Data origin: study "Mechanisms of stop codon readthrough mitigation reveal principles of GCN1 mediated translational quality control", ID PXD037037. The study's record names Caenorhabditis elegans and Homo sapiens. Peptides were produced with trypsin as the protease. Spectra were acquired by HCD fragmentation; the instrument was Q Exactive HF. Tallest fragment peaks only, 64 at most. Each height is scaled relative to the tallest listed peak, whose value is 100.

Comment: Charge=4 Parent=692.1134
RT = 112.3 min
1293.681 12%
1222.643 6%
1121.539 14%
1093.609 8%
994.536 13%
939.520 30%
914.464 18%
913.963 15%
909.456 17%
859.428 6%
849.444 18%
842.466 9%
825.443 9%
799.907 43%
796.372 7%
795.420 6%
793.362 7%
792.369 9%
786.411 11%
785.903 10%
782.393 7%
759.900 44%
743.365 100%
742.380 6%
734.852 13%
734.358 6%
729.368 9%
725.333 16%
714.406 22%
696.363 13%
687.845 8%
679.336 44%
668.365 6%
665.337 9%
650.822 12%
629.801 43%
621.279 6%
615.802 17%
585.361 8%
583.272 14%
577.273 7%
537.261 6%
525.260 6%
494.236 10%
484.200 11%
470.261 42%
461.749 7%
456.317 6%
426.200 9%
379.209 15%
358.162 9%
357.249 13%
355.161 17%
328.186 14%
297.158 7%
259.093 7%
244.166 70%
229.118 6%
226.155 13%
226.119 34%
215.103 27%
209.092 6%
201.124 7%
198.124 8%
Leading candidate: GQN[+0.9840]GPRNALPDHVQIVEPQEEVLPK
ID confidence: moderate
Could also be: GQNGPRN[+0.9840]ALPDHVQIVEPQEEVLPK - very low; GQ[+0.9840]NGPRNALPDHVQIVEPQEEVLPK - very low
Source protein: Small ribosomal subunit protein uS3 (rps-3, P48152); Residues: 198-222; Species: Caenorhabditis elegans
Explained peaks, taking the likeliest candidate: 198.12 int. PQ-CO, 201.12 int. VE-CO, 226.12 int. PQ, 226.16 y2-H2O, 229.12 int. VE, 244.17 y2, 259.09 int. EE, 355.16 int. EPQ, 357.25 y3, 358.16 int. EEV, 456.32 y4, 461.75 y8-NH3²⁺, 470.26 y8²⁺, 577.27 int. PDHVQ, 583.27 int. PQEEV, 585.36 y5, 629.80 b12²⁺, 679.34 b13²⁺, 714.41 y6, 725.33 b7, 734.36 b14-H2O²⁺, 734.85 b14-NH3²⁺, 743.37 b14²⁺, 796.37 b8, 799.91 b15²⁺, 825.44 y7-NH3, 842.47 y7, 849.44 b16²⁺, 909.46 b9, 913.96 b17²⁺, 914.46 b17²⁺ isotope, 939.52 y8, 1121.54 b11